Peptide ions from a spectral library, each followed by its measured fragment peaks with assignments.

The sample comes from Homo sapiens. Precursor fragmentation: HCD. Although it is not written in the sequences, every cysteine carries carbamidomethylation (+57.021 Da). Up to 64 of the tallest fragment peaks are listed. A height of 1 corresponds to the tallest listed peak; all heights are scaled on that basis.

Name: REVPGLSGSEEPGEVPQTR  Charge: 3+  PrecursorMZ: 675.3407
• 147.112 0.05
• 155.081 0.18 (internal PG)
• 171.150 0.03
• 175.119 0.16 (y(1))
• 185.091 0.05
• 187.071 0.05 (internal GE)
• 189.673 0.03
• 203.202 0.03
• 212.103 0.06
• 213.087 0.05
• 214.082 0.04
• 226.118 0.04 (internal PQ)
• 226.821 0.04
• 231.136 0.03
• 244.093 0.04
• 251.143 0.04 (y(4)++)
• 258.145 0.06 (internal GLS)
• 276.156 0.04
• 284.124 0.24 (internal EPG)
• 286.146 0.03 (b(2))
• 355.196 0.04 (internal PGLS)
• 357.225 0.13 (a(3))
• 361.203 0.05 (b(7)-H2O++)
• 385.218 0.23 (b(3))
• 389.712 0.04 (b(8)-H2O++)
• 400.227 0.04
• 442.235 0.22 (b(9)++)
• 484.251 0.04 (y(4)-NH3)
• 501.277 0.68 (y(4))
• 539.294 0.15 (b(5))
• 600.346 0.21 (y(5))
• 609.303 0.03
• 624.384 0.07 (a(6))
• 652.378 0.19 (b(6))
• 729.388 0.05 (y(6))
• 739.401 0.07 (b(7))
• 757.331 0.04
• 784.853 0.12
• 786.406 0.30 (y(7))
• 796.433 0.13 (b(8))
• 797.422 0.04
• 800.282 0.04
• 865.448 0.13 (b(9)-H2O)
• 883.461 1.00 (b(9))
• 984.500 0.04
• 1012.504 0.30 (b(10))
• 1113.554 0.22 (a(11))
• 1141.543 0.30 (b(11))
• 1143.513 0.04
• 1899.721 0.04
Confidence in the match: 99%

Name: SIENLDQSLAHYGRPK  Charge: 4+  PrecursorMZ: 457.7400
• 110.072 0.13 (imm H)
• 120.082 0.13
• 129.104 0.13 (y(1)-H2O)
• 136.077 0.07 (imm Y)
• 147.114 0.07 (y(1))
• 173.130 1.00 (a(2))
• 175.120 0.13
• 181.062 0.05
• 183.115 0.05 (b(2)-H2O)
• 185.166 0.06
• 186.089 0.05
• 197.130 0.05
• 200.141 0.05
• 201.125 0.37 (b(2))
• 209.106 0.08 (internal AH)
• 215.141 0.06
• 216.099 0.06 (internal QS)
• 226.084 0.16 (internal EN-H2O)
• 229.120 0.06 (internal LD)
• 244.095 0.22 (internal EN)
• 244.167 0.14 (y(2))
• 272.175 0.06
• 288.205 0.11
• 294.147 0.08
• 311.173 0.07
• 322.190 0.08 (internal LAH)
• 329.193 0.07
• 330.168 0.09 (b(3))
• 339.170 0.06 (internal IEN-H2O)
• 357.178 0.07 (internal IEN)
• 379.212 0.29 (y(6)++)
• 391.166 0.06
• 399.748 0.05
• 409.176 0.05
• 414.731 0.20 (y(7)++)
• 426.203 0.07 (b(4)-H2O)
• 444.212 0.20 (b(4))
• 471.273 0.16 (y(8)++)
• 476.236 0.08
• 492.261 0.09
• 506.260 0.08
• 514.789 0.43 (y(9)++)
• 520.258 0.05
• 539.284 0.05 (b(5)-H2O)
• 540.273 0.08 (b(5)-NH3)
• 557.299 0.16 (b(5))
• 561.303 0.11
• 569.816 0.16 (y(10)-H2O++)
• 570.308 0.60 (y(10)-NH3++)
• 575.307 0.12
• 578.820 0.22 (y(10)++)
• 588.349 0.05
• 618.326 0.05
• 618.815 0.10
• 620.357 0.40 (y(5))
• 627.323 0.08 (y(11)-H2O++)
• 627.827 0.09 (y(11)-H2O++ isotope)
• 636.332 0.27 (y(11)++)
• 692.877 0.05 (y(12)++)
• 700.351 0.09
• 730.342 0.07
• 757.416 0.21 (y(6))
• 828.454 0.15 (y(7))
• 837.458 0.06
Confidence in the match: 90%

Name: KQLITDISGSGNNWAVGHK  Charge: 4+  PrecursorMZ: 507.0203
• 110.072 0.03 (imm H)
• 117.066 0.03 (internal SG-CO)
• 120.081 0.06
• 129.066 0.03
• 129.102 0.19 (y(1)-H2O)
• 130.065 0.03
• 130.086 0.06 (y(1)-NH3)
• 136.076 0.04
• 145.061 0.08 (internal SG)
• 147.113 0.12 (y(1))
• 159.091 0.11 (imm W)
• 195.088 0.10 (internal GH)
• 196.144 0.08
• 197.128 0.08 (internal IT-H2O)
• 199.071 0.03 (internal TD-H2O)
• 199.181 0.06
• 201.123 0.18 (internal IS)
• 214.155 0.14 (internal QL-CO)
• 215.138 0.03 (internal IT)
• 217.081 0.07 (internal TD)
• 228.170 0.03
• 240.133 0.06 (b(2)-NH3)
• 242.149 0.08 (internal QL)
• 284.171 0.07 (y(2))
• 301.059 0.03
• 306.156 0.03
• 341.193 0.32 (y(3))
• 352.234 0.03 (b(3)-H2O)
• 355.233 0.03 (internal QLI)
• 370.245 0.12 (b(3))
• 385.682 0.03
• 386.182 0.11
• 440.263 0.23 (y(4))
• 462.964 0.07
• 464.957 0.16
• 465.953 0.06
• 477.976 0.07
• 483.329 0.20 (b(4))
• 483.811 0.03
• 491.744 0.10 (y(9)++)
• 497.747 0.03
• 500.172 0.03
• 511.299 0.33 (y(5))
• 535.262 0.17 (y(10)++)
• 554.768 0.06 (y(11)-H2O++)
• 555.262 0.09 (y(11)-NH3++)
• 563.772 0.30 (y(11)++)
• 566.363 0.05 (b(5)-H2O)
• 571.306 0.03
• 584.374 0.06 (b(5))
• 589.775 0.03
• 598.285 0.03 (y(12)-H2O++)
• 598.777 0.15 (y(12)-NH3++)
• 607.290 0.37 (y(12)++)
• 681.392 0.07 (b(6)-H2O)
• 682.385 0.07
• 697.376 0.15 (y(6))
• 699.404 1.00 (b(6))
• 770.357 0.17
• 771.356 0.23
• 811.421 0.11 (y(7))
• 812.491 0.14 (b(7))
• 925.462 0.09 (y(8))
• 982.484 0.09 (y(9))
Confidence in the match: 99%